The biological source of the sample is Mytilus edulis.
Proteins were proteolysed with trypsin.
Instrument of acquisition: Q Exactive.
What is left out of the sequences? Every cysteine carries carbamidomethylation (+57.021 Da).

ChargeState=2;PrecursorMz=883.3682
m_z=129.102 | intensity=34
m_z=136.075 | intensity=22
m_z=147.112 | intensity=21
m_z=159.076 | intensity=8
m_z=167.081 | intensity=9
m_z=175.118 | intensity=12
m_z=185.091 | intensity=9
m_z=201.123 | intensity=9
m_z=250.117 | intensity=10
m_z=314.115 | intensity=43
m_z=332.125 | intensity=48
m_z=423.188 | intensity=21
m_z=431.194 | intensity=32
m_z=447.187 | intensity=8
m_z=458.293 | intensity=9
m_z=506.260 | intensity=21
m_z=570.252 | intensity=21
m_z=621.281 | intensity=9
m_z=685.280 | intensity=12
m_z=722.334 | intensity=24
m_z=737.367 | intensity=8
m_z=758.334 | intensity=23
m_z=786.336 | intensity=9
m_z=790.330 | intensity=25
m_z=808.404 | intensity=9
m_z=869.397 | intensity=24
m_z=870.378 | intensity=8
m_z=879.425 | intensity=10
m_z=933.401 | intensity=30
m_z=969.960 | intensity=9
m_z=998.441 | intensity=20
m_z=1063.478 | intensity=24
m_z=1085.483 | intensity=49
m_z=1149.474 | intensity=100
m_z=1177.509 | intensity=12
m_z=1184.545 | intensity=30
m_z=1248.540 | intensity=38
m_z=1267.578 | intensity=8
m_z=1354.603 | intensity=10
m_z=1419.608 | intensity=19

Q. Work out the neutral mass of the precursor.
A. 1764.722 Da; that is (m/z − 1.00728) times 2.

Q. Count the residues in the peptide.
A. 15 residues in total.

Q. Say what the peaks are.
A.
ion	m/z
y1	147.11
y3	423.19
y4	570.25
y5	685.28
y6	786.34
y7	933.40
y9	1149.47
y10	1248.54
y13^2	790.33
y1-H2O	129.10
y4-CH4SO	506.26
y5-CH4SO	621.28
y6-CH4SO	722.33
y7-CH4SO	869.40
y8-CH4SO	998.44
y10-CH4SO	1184.55
y13-CH4SO^2	758.33
a2	159.08
int. PSM[Oxidation]-H2O	314.12
int. PSM[Oxidation]	332.13
int. PSM[Oxidation]V	431.19

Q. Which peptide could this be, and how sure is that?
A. {"DAPSM[Oxidation]VSEFTDFM[Oxidation]EK": "99%"}